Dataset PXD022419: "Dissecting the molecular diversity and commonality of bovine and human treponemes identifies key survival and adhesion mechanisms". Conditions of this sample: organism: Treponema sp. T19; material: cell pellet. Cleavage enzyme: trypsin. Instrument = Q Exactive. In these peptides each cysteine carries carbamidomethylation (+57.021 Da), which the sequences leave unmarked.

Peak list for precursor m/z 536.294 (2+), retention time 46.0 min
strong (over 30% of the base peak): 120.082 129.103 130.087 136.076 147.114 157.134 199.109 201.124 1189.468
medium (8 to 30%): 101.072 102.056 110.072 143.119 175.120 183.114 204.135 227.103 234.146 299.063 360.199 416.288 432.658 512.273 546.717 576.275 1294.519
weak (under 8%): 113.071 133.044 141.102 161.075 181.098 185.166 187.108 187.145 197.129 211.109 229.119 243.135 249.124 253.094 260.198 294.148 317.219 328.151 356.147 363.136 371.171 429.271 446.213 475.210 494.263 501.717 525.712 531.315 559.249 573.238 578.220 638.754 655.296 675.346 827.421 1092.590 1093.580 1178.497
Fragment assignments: none
Possible sequences: no confident match